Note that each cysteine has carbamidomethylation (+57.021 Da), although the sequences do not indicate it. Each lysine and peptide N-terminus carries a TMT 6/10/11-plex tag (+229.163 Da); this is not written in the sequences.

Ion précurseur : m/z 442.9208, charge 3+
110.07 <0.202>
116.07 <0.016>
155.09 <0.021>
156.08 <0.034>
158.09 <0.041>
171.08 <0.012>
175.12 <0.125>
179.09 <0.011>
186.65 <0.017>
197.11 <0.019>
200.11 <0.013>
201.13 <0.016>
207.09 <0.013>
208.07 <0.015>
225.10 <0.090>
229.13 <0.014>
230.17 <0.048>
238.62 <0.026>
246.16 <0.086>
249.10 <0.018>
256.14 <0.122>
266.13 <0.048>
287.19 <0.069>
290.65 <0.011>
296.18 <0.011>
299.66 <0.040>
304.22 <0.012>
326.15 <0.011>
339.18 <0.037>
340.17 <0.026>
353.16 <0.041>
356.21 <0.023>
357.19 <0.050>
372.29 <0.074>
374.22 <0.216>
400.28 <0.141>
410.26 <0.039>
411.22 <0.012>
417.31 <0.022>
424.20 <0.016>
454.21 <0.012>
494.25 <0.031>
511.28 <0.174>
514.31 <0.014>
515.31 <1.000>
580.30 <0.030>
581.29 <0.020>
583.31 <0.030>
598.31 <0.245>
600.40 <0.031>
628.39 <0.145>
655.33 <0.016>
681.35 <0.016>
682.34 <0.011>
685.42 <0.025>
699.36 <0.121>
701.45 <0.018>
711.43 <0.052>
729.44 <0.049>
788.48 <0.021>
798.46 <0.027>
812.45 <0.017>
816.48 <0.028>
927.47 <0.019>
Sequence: GIDLTSHQAR - 0.99
Monoisotopic mass: 1325.7255 Da
Mass error: +11.4 ppm
Bonds covered: 9 of 9
Source protein: Protein tyrosine phosphatase (Dhaf_4829, B8FZ72)
Position in protein: 56-65
Protein's organism: Desulfitobacterium hafniense
Precursor neutral mass: 1325.741 Da
Residues whose order the peaks leave open: none
What each peak is:
110.07 <0.202> (Imm-H)
116.07 <0.016> (unassigned)
155.09 <0.021> (unassigned)
156.08 <0.034> (unassigned)
158.09 <0.041> (y1-NH3)
171.08 <0.012> (unassigned)
175.12 <0.125> (y1)
179.09 <0.011> (unassigned)
186.65 <0.017> (unassigned)
197.11 <0.019> (int SH-CO)
200.11 <0.013> (int QA)
201.13 <0.016> (unassigned)
207.09 <0.013> (int SH-H2O)
208.07 <0.015> (unassigned)
225.10 <0.090> (int SH)
229.13 <0.014> (y2-NH3)
230.17 <0.048> (cleaved tag)
238.62 <0.026> (unassigned)
246.16 <0.086> (y2)
249.10 <0.018> (unassigned)
256.14 <0.122> (y4++)
266.13 <0.048> (int HQ)
287.19 <0.069> (b1)
290.65 <0.011> (y5-H2O++)
296.18 <0.011> (unassigned)
299.66 <0.040> (y5++)
304.22 <0.012> (unassigned)
326.15 <0.011> (int TSH)
339.18 <0.037> (unassigned)
340.17 <0.026> (unassigned)
353.16 <0.041> (int SHQ)
356.21 <0.023> (y3-H2O)
357.19 <0.050> (y3-NH3)
372.29 <0.074> (a2)
374.22 <0.216> (y3)
400.28 <0.141> (b2)
410.26 <0.039> (unassigned)
411.22 <0.012> (unassigned)
417.31 <0.022> (unassigned)
424.20 <0.016> (int SHQA)
454.21 <0.012> (int TSHQ)
494.25 <0.031> (y4-NH3)
511.28 <0.174> (y4)
514.31 <0.014> (unassigned)
515.31 <1.000> (b3)
580.30 <0.030> (y5-H2O)
581.29 <0.020> (y5-NH3)
583.31 <0.030> (unassigned)
598.31 <0.245> (y5)
600.40 <0.031> (a4)
628.39 <0.145> (b4)
655.33 <0.016> (unassigned)
681.35 <0.016> (y6-H2O)
682.34 <0.011> (y6-NH3)
685.42 <0.025> (unassigned)
699.36 <0.121> (y6)
701.45 <0.018> (a5)
711.43 <0.052> (b5-H2O)
729.44 <0.049> (b5)
788.48 <0.021> (a6)
798.46 <0.027> (b6-H2O)
812.45 <0.017> (y7)
816.48 <0.028> (b6)
927.47 <0.019> (y8)

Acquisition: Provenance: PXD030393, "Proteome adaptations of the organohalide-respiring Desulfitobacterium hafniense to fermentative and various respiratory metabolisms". Species: Desulfitobacterium hafniense DCB-2. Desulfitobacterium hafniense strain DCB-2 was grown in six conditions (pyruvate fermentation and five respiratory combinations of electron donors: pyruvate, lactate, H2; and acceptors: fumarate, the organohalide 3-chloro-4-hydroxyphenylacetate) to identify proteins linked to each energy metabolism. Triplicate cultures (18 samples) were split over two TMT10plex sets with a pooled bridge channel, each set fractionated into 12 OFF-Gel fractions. Experimental condition: strain: DCB-2; material: cells; extract: OFF-Gel peptide fraction; fraction: 10. Proteolytic enzyme: trypsin. Fragment spectra were generated by HCD and measured on Orbitrap Fusion Lumos.